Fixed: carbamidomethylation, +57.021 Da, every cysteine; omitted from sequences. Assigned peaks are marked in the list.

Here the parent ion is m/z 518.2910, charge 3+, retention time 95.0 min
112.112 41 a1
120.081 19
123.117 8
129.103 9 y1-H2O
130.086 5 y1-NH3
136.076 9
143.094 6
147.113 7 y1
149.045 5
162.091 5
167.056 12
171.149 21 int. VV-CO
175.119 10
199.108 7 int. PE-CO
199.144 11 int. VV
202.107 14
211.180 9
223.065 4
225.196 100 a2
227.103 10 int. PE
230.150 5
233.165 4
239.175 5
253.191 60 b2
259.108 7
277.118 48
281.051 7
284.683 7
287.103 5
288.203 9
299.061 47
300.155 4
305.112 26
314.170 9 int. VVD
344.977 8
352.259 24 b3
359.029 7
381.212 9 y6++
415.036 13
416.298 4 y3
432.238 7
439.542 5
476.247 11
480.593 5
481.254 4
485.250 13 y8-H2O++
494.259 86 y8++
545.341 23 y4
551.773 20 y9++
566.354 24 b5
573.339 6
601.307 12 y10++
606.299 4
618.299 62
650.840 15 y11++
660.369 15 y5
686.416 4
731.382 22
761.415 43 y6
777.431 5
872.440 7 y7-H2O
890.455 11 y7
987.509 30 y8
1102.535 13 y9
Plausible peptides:
* (+26.02)-LLVVDPETDERLK (prob. 80%)

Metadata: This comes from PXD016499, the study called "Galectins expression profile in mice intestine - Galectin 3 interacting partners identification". Organism(s): Mus musculus. Recorded for this sample: strain: C57BL/6; material: jejunum enterocytes. Digestion of the proteins employed trypsin. Precursors were fragmented using HCD.